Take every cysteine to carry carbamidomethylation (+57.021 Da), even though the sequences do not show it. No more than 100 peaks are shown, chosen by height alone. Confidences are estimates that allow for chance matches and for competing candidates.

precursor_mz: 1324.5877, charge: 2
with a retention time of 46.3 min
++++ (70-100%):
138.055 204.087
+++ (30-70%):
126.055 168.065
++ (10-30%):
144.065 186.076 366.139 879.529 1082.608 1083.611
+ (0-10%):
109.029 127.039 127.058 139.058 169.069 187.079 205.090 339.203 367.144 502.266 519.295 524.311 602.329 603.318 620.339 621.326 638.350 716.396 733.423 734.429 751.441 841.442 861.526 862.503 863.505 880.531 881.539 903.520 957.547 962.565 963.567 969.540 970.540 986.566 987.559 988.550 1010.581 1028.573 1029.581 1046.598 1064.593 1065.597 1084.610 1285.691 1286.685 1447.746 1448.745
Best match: KLNYTLK plus an N-glycan near 1769 Da; its composition is open (confidence 0.90)
Precursor neutral mass: 2647.161 Da
Peak annotations: HexNAc fragment 138.055 | HexNAc fragment isotope 139.058 | HexNAc fragment 144.065 | HexNAc-2H2O 168.065 | HexNAc-2H2O isotope 169.069 | HexNAc-H2O 186.076 | HexNAc-H2O isotope 187.079 | HexNAc 204.087 | HexNAc isotope 205.090 | b3-NH3 339.203 | HexHexNAc 366.139 | HexHexNAc isotope 367.144 | b4-NH3 502.266 | b4 519.295 | y4 524.311 | b5-NH3 603.318 | b5 620.339 | y5 638.350 | b6-NH3 716.396 | b6 733.423 | b6 isotope 734.429 | y6 751.441 | Y0 879.529 | Y0 isotope 880.531 | Y0 2nd isotope 881.539 | Y1 1082.608 | Y1 isotope 1083.611 | Y1 2nd isotope 1084.610 | Y2 1285.691 | Y2 isotope 1286.685 | Y3 1447.746 | Y3 isotope 1448.745

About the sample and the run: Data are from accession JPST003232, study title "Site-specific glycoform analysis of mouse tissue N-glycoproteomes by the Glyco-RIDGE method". The analysed material came from Mus musculus. The study maps site-specific N-glycoforms across six mouse tissues (kidney, liver, pancreas, spleen, stomach, testis) to compare glycan heterogeneity between tissues. It uses an MS1-based glycopeptide detection method (Glyco-RIDGE). Glycopeptides were desialylated and some were fractionated on reversed-phase (ODS) before LC-MS. Sample details: material: kidney. Cleavage enzyme: trypsin. Mass spectrometer: LTQ Orbitrap Velos.